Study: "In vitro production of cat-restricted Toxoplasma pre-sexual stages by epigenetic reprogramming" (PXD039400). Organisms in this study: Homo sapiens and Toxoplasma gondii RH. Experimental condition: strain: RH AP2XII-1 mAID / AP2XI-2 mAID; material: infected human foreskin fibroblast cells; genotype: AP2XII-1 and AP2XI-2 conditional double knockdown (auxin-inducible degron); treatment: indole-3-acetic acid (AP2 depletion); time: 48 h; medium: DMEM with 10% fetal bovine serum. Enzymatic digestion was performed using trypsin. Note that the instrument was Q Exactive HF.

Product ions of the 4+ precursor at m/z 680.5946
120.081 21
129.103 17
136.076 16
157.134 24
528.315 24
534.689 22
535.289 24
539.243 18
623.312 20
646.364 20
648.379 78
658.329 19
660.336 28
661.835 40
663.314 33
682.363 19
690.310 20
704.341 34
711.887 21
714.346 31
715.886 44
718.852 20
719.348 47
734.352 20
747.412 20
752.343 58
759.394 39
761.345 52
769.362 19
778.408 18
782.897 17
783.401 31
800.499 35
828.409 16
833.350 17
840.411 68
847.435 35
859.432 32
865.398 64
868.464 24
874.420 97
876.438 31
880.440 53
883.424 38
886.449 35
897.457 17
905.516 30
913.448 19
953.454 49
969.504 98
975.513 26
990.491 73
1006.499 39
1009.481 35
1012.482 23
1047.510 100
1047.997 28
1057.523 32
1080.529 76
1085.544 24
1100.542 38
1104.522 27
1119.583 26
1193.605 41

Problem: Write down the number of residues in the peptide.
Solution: The peptide is 23 residues long.

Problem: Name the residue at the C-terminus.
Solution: Lysine, i.e. K.

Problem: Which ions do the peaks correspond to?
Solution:
* 623.31 = y5
* 752.34 = y6
* 880.44 = y7
* 1009.48 = y8
* 1080.53 = y9
* 1193.61 = y10
* 718.85 = y12^2+
* 782.90 = y13^2+
* 840.41 = y14^2+
* 660.34 = y16^3+
* 1047.51 = y17^2+
* 883.42 = y22^3+
* 129.10 = y1-H2O
* 847.44 = b15-NH3^2+
* 975.51 = b17-H2O^2+
* 157.13 = a2
* 120.08 = immonium F
* 783.40 = y13^2+ 13C

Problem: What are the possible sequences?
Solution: AIQEALDWLDKN(+0.98)QLAEKEEFEAK
Reliability: probable, 90%
Other candidates: AIQEALDWLDKNQ(+0.98)LAEKEEFEAK - outside chance, 10%
Positional isomers that this scan does not fully resolve.

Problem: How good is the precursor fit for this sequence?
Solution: From the calculated m/z, 680.5920, an error of +3.8 ppm follows.

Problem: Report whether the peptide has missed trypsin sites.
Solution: The chain stayed uncut after K11 and K17, which makes 2.

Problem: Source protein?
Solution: Heat shock protein 70, putative (BN1205_021100, A0A0F7V4M1, Toxoplasma gondii), residues 575 to 597.

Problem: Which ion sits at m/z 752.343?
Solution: m/z 752.343 is identified as y6, representing the last 6 residues (EEFEAK), charge 1+.